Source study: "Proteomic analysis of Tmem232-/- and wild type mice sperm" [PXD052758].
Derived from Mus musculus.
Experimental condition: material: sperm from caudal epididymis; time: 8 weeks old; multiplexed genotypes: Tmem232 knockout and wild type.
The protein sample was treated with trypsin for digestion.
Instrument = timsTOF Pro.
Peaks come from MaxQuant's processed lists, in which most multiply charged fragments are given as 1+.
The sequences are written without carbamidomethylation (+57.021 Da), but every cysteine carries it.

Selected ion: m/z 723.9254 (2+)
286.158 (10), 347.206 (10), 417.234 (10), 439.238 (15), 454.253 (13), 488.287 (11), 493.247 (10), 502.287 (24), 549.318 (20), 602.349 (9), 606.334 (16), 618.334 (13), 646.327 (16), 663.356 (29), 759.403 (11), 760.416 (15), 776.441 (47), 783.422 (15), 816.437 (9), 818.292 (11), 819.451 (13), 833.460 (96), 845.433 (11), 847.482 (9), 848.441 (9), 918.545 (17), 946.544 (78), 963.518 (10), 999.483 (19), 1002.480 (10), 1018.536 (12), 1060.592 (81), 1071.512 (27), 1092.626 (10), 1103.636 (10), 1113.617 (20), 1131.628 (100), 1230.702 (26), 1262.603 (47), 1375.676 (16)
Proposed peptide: VALQHNLGLGGAVVV
ID confidence: 99%
Modified residues: none | Theoretical neutral mass: 1445.8354 Da | Error: +0.6 ppm | Cleavages seen: 9 of 14 | Source protein: Sterol carrier protein 2 (Scp2, P32020) | Protein's organism: Mus musculus | Peptide ends: one end was not made by the enzyme
Marked peaks:
417.234  b8²⁺
502.287  b10²⁺
549.318  b5
646.327  b6-NH3
663.356  b6
776.441  b7
816.437  b8-NH3
833.460  b8
918.545  a9
946.544  b9
1060.592  b11
1103.636  a12
1113.617  b12-H2O
1131.628  b12
1230.702  b13